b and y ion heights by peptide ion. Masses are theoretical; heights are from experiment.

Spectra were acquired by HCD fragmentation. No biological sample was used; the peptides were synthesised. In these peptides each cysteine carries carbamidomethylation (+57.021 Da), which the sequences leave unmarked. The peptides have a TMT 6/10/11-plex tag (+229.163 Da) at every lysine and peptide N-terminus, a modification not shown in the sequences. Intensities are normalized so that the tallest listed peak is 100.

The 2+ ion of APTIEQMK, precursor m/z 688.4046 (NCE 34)
301.207=100(b1) 1075.602=81(y7) 376.276=23(y1) 764.417=23(y4) 635.375=21(y3) 507.316=19(y2) 538.305=19(y7^2) 741.434=15(b5) 612.392=10(b4) 877.501=10(y5)
869.493=9(b6) 499.308=8(b3) 978.549=6(y6) 1000.534=5(b7) 398.260=2(b2)

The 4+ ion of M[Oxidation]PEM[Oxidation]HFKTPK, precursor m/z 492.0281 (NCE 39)
539.855=100(y5^2) 466.321=89(y4^2) 473.328=70(y2) 377.206=26(b1) 608.384=25(y6^2) 405.925=24(y6^3) 376.276=15(y1) 574.376=12(y3) 603.301=10(b3) 237.168=6(y2^2)
454.937=5(y7^3) 444.201=4(b5^2) 530.302=4(y9^3) 750.336=3(b4) 464.579=1(b7^3) 681.902=1(y7^2)

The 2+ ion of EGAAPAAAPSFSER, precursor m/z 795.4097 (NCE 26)
1032.511=100(y10) 558.308=90(b4) 868.473=49(b8) 487.271=42(b3) 359.213=30(b1) 1231.607=30(y13) 1103.548=29(y11) 175.119=24(y1) 722.347=21(y6) 797.435=21(b7)
1415.700=14(b13) 793.384=11(y7) 416.234=10(b2) 726.398=10(b6) 864.421=9(y8) 1174.585=7(y12) 935.458=4(y9) 655.361=3(b5) 1052.557=3(b10) 1286.658=3(b12)
304.162=2(y2) 391.194=2(y3) 516.759=2(y10^2) 538.262=2(y4) 1199.626=2(b11) 625.294=1(y5)

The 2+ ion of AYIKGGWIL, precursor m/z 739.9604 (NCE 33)
674.413=100(b8^2) 617.871=99(b7^2) 524.831=20(b6^2) 467.810=18(b4^2) 301.207=17(b1) 464.271=12(b2) 577.355=8(b3) 1178.714=8(y8) 902.566=7(y6) 1015.650=6(y7)
496.321=5(b5^2) 1048.656=3(b6) 245.186=2(y2) 1234.735=1(b7)

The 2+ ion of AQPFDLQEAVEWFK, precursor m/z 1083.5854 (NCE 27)
429.266=100(b2) 788.414=56(b5) 376.276=34(y1) 301.207=28(b1) 709.423=28(y3) 523.344=24(y2) 838.466=16(y4) 1378.757=14(y9) 1008.572=10(y6) 901.498=8(b6)
673.387=7(b4) 1158.599=7(b8) 937.534=6(y5) 1457.747=6(b11) 1029.557=5(b7) 1137.614=5(y7) 1328.705=5(b10) 1737.905=5(y12) 1229.636=4(b9) 1265.673=4(y8)
869.456=3(y12^2) 933.485=3(y13^2) 526.319=2(b3) 1493.784=2(y10) 1643.827=1(b12)

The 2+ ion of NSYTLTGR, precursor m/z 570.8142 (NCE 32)
695.356=100(b4) 808.440=76(b5) 175.119=62(y1) 797.415=48(y7) 909.488=46(b6) 966.509=45(b7) 594.308=38(b3) 344.213=32(b1) 431.245=21(b2) 710.383=21(y6)
547.320=16(y5) 232.140=11(y2) 333.188=10(y3) 446.272=7(y4)

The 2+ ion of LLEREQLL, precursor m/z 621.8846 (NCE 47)
343.254=100(b1) 456.338=88(b2) 585.381=71(b3) 371.245=23(b4^2) 132.102=20(y1) 658.388=17(y5) 900.515=15(y7) 787.431=12(y6) 870.525=10(b5) 245.186=9(y2)
435.766=9(b5^2) 499.795=6(b6^2)

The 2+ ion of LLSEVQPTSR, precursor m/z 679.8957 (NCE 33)
343.254=100(b1) 672.413=56(b4) 175.119=49(y1) 456.338=41(b2) 899.540=35(b6) 1016.537=32(y9) 460.251=31(y4) 771.481=28(b5) 687.378=25(y6) 903.453=25(y8)
543.370=15(b3) 262.151=10(y2) 588.310=9(y5) 816.421=7(y7) 1184.672=4(b9) 363.199=2(y3) 1097.640=2(b8)

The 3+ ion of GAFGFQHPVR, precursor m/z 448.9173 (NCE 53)
120.081=100(imm F) 358.229=47(b2) 175.119=37(y1) 287.192=27(b1) 505.297=22(b3) 371.240=21(y3) 562.319=21(b4) 274.187=5(y2) 508.299=3(y4)